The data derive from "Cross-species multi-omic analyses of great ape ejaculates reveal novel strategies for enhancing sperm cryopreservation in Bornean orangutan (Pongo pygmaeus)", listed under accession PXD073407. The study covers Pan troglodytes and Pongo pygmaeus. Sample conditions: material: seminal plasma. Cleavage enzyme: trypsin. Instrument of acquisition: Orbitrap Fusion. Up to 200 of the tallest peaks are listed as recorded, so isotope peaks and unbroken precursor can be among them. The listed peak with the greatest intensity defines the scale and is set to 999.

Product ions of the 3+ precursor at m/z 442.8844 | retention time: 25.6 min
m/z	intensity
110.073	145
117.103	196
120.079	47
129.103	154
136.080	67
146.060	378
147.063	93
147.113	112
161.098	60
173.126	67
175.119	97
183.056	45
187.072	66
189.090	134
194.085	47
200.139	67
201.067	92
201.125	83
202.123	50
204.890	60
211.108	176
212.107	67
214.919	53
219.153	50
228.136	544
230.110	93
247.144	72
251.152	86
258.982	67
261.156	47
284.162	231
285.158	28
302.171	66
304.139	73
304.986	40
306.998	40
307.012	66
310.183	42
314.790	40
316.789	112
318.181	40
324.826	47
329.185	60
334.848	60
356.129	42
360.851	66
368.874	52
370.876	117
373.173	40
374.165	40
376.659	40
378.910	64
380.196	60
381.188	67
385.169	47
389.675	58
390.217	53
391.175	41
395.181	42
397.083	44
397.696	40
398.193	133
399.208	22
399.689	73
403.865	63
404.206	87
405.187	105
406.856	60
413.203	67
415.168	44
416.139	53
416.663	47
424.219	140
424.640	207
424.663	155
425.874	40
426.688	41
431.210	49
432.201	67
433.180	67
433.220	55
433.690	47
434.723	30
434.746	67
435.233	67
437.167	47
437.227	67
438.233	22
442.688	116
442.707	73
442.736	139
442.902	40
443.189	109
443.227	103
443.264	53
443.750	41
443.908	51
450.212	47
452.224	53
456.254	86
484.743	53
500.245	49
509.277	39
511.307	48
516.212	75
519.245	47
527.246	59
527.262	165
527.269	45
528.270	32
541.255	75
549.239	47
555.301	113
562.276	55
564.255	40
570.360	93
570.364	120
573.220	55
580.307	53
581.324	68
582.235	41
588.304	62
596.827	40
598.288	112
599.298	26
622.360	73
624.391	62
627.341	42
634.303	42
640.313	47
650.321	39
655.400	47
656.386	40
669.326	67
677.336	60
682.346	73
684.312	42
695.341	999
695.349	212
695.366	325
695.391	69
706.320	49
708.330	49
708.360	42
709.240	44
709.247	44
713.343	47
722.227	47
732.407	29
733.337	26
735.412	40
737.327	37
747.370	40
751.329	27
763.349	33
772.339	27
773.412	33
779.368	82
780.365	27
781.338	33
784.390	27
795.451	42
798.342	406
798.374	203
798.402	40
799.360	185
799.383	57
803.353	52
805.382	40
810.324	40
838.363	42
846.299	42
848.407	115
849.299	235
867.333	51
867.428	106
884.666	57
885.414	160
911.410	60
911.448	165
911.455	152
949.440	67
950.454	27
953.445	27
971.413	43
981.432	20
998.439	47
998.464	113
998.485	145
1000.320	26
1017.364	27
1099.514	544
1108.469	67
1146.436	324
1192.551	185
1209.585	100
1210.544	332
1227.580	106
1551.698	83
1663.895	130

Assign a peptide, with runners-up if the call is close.
#1 VQTSLCPAHQDK - 99%

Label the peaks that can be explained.
110.073 -> immonium H, 129.103 -> y1-H2O, 147.113 -> y1, 200.139 -> a2, 211.108 -> b2-NH3, 228.136 -> b2, 284.162 -> internal TSL-H2O, 302.171 -> internal TSL, 329.185 -> b3, 373.173 -> y3-NH3, 391.175 -> y7-NH3 2+, 399.689 -> y7 2+, 527.262 -> y4, 528.270 -> y4 isotope, 541.255 -> y10-H2O 2+, 549.239 -> internal PAHQD, 598.288 -> y5, 677.336 -> y6-H2O, 695.349 -> y6, 781.338 -> y7-NH3, 798.342 -> y7, 911.448 -> y8, 981.432 -> y9-NH3, 998.464 -> y9, 1099.514 -> y10, 1209.585 -> y11-H2O, 1210.544 -> y11-NH3, 1227.580 -> y11

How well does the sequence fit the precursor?
A theoretical m/z of 442.8872 puts the error at -6.3 ppm.